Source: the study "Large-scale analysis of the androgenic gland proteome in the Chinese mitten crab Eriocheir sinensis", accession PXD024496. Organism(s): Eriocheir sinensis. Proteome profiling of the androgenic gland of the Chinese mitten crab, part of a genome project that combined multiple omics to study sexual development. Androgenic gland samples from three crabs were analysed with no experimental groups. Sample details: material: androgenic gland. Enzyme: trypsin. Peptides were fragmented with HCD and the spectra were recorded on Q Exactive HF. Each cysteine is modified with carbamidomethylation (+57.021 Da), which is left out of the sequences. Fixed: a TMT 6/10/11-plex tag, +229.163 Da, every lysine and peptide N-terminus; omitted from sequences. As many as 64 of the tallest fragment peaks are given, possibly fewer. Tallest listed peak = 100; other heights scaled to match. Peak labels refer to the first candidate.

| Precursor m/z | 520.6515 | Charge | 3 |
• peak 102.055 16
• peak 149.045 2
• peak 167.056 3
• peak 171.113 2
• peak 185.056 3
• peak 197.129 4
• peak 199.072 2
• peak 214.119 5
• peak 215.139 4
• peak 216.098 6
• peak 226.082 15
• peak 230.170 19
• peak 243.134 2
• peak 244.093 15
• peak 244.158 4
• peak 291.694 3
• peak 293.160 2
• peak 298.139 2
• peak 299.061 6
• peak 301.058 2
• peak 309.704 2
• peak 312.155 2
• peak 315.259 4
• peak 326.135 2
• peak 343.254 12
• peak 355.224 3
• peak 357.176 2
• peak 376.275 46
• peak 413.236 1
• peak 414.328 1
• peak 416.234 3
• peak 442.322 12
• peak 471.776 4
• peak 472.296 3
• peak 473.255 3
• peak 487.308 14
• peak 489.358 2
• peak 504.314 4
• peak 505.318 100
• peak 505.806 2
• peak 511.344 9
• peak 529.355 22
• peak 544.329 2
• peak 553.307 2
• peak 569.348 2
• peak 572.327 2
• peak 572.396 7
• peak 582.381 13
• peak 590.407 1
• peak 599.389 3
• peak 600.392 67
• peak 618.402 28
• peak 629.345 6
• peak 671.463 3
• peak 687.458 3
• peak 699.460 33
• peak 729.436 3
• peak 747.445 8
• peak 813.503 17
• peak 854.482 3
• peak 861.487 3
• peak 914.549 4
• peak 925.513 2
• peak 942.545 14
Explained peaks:
376.275	y1 +K
505.318	y2 +E
618.402	y3 +I
309.704	y3++
747.445	y4 +E
861.487	y5 +N
343.254	b1 +L
442.322	b2 +V
529.355	b3 +S
600.392	b4 +A
699.460	b5 +V
813.503	b6 +N
942.545	b7 +E
487.308	y2-H2O
244.158	y2-H2O++
729.436	y4-H2O
471.776	y6-H2O++
511.344	b3-H2O
582.381	b4-H2O
925.513	b7-NH3
315.259	a1
414.328	a2
572.396	a4
671.463	a5
914.549	a7
171.113	internal AV
214.119	internal VN
215.139	internal EI-CO
216.098	internal NE-CO
226.082	internal NE-H2O
243.134	internal EI
244.093	internal NE
357.176	internal NEI
102.055	Imm-E
230.170	tag ion
Candidate: LVSAVNEIEK
Estimated confidence: 0.99
Modified residues: only the fixed ones
Monoisotopic mass: 1558.9336 Da
Precursor mass error: -0.6 ppm
Matched intensity: 87%
Backbone bonds with an ion: 9 of 9
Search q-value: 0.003
From protein: Arginine kinase (Q9NH48)
Residues: 246-255
Order taken from the database: none